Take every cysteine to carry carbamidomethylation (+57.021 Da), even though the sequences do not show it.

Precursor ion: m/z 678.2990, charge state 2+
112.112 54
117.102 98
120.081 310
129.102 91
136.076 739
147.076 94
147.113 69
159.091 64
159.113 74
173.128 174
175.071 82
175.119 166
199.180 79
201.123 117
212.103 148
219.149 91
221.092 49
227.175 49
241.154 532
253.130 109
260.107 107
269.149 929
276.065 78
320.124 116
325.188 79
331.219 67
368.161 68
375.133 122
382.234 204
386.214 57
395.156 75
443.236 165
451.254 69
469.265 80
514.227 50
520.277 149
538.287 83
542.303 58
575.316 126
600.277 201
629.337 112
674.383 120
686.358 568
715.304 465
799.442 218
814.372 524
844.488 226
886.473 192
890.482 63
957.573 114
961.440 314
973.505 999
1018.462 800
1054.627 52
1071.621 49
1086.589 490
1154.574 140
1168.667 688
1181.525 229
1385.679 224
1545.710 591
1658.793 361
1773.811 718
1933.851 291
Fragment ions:
- y1+ +R, 175.119
- y4+ +YFD, 600.277
- y5+ +D, 715.304
- y6+ +V, 814.372
- y7+ +F, 961.440
- y8+ +G, 1018.462
- y9+ +Y, 1181.525
- b2+ +SS, 175.071
- b4+ +YG, 395.156
- b3-H2O+, 320.124
- a2+, 147.076
- internal-YGF, 368.161
- immonium F, 120.081
- immonium Y, 136.076
Ranking:
  SSYGFVDYFDR: 0.99
Molecular formula: C63H82N14O20
Monoisotopic mass: 1354.5830 Da
Mass error: +0.3 ppm
Intensity explained: 29%
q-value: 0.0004
Observed mass: 1354.583 Da
Stretches of unproven order: Y8-D10

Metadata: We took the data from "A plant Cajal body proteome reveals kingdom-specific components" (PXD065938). This one is from Nicotiana benthamiana. Proteolysis: trypsin. These are deconvoluted peaks, so an ion of higher charge, the precursor included, can appear at its 1+ m/z.